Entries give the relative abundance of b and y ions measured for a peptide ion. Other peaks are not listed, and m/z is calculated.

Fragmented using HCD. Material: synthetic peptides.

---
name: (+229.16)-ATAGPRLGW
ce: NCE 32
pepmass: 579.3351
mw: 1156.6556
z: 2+
MZ: [857.463, 392.237, 530.314, 262.119, 473.292, 301.207, 756.415, 205.097, 685.378, 402.255, 477.290, 628.357, 375.203, 448.779]
abundance: [100, 79, 79, 50, 50, 46, 46, 33, 33, 29, 25, 12, 8, 8]
ion: ["y8", "b6(2+)", "b4", "y2", "b3", "b1", "y7", "y1", "y6", "b2", "b8(2+)", "y5", "y3", "b7(2+)"]

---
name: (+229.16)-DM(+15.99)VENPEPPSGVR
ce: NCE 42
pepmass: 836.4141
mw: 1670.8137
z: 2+
MZ: [612.346, 345.197, 175.119, 838.442, 952.485, 492.233, 331.209, 515.294, 834.386, 1081.527, 591.301, 720.344, 1180.596, 418.241, 741.389, 274.187, 1060.482]
abundance: [100, 38, 21, 14, 10, 6, 5, 5, 5, 4, 3, 3, 3, 2, 2, 1, 1]
ion: ["y6", "b1", "y1", "y8", "y9", "b2", "y3", "y5", "b5", "y10", "b3", "b4", "y11", "y4", "y7", "y2", "b7"]

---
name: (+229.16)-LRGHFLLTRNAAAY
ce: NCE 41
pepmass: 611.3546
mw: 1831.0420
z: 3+
MZ: [182.081, 477.298, 533.840, 879.468, 420.756, 253.118, 347.222, 992.552, 250.181, 766.384, 584.364, 343.254, 278.692, 693.436, 1139.621, 719.436, 790.473, 499.355, 556.377, 665.337, 754.954, 662.414]
abundance: [100, 52, 50, 45, 37, 29, 29, 20, 19, 19, 17, 16, 13, 11, 11, 9, 9, 6, 6, 5, 5, 4]
ion: ["y1", "b6(2+)", "b7(2+)", "y8", "b5(2+)", "y2", "b4(2+)", "y9", "b2(2+)", "y7", "b8(2+)", "b1", "b3(2+)", "b4", "y10", "b10(2+)", "b12(2+)", "b2", "b3", "y6", "b11(2+)", "b9(2+)"]